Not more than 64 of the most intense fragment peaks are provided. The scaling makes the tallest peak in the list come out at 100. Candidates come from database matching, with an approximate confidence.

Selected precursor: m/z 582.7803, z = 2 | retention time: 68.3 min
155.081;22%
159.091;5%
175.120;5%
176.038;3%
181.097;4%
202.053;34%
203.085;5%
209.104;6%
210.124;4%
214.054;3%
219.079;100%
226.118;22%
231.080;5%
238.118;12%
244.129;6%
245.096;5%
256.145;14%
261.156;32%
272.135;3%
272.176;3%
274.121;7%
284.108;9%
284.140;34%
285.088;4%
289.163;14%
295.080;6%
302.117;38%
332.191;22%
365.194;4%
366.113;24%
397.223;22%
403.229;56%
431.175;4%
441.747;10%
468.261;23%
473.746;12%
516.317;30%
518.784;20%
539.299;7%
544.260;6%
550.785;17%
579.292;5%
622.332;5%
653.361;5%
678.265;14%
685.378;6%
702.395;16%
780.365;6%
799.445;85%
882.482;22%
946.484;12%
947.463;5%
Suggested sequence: AM[+15.9949]M[+15.9949]PWIAANK - 99%
Bond coverage: 7 of 9
Protein match: Ketol-acid reductoisomerase (NADP(+)) (ilvC, Q9HVA2)
Organism: Pseudomonas aeruginosa
Stretches of unproven order: A1-M2, N9-K10
Ion assignments: 261.16 y2; 332.19 y3; 403.23 y4; 516.32 y5; 702.40 y6; 799.45 y7; 946.48 y8; 473.75 y8(2+); 219.08 b2; 366.11 b3; 244.13 y2-17; 685.38 y6-17; 882.48 y8-64; 441.75 y8-64(2+); 155.08 b2-64; 302.12 b3-64; 550.79 prec-64(2+); 245.10 int M[+15.9949]P; 256.15 int PW-28; 284.14 int PW; 295.08 int M[+15.9949]M[+15.9949]; 397.22 int PWI; 431.18 int M[+15.9949]PW; 468.26 int PWIA; 539.30 int PWIAA; 544.26 int M[+15.9949]PWI; 159.09 immonium W

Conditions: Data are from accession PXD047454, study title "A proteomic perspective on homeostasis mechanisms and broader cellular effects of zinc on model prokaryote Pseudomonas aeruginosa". The biological material was derived from Pseudomonas aeruginosa PAO1. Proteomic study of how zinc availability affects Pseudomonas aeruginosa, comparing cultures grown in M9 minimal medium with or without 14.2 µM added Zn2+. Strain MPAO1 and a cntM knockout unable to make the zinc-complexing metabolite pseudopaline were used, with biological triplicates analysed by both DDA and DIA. Sample conditions: material: cells; medium: M9 minimal medium; time: 16 h (mid-log phase). Protease: trypsin. Mass spectrometer: Q Exactive.